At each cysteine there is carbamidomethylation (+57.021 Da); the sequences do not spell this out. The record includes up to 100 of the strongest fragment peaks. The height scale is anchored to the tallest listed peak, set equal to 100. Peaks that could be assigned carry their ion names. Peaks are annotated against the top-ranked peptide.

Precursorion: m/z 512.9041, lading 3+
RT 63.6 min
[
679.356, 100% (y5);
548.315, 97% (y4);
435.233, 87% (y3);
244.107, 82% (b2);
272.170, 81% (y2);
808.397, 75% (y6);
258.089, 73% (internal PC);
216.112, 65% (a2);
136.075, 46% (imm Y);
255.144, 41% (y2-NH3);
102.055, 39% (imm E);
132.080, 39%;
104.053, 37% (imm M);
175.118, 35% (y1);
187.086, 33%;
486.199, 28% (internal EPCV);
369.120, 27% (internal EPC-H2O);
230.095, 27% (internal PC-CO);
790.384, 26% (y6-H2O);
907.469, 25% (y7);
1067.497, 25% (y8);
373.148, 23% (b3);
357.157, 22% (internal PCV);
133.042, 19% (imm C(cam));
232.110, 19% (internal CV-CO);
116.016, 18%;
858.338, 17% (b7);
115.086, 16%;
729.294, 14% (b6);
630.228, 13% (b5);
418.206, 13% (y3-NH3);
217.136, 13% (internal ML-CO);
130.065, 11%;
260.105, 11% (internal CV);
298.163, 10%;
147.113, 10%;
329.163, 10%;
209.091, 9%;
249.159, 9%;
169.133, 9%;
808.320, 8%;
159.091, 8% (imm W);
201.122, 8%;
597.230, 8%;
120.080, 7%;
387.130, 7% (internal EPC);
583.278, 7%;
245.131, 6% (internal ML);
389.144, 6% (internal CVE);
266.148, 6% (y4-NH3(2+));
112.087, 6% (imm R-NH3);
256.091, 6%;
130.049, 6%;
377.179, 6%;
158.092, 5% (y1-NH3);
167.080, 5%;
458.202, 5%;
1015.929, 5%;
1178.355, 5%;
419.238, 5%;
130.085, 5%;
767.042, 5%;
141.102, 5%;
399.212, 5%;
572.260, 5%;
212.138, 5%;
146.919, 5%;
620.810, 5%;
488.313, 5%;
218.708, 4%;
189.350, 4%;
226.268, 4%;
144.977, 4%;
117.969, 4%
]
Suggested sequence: GWEPCVEMLYPR (near certain, 99%)
Theoretical neutral mass: 1535.6901 Da
Mass error: +0.2 ppm
Backbone bonds with an ion: 10 of 11
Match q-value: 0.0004
Cleavage: one end was not made by the enzyme
Order not shown by the fragments: G1-W2

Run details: Sample organism: Actinia fragacea. Experimental condition: extract: SDT buffer protein extract, trypsin digest. Peptides were generated by digestion with trypsin. Instrument used: Q Exactive HF.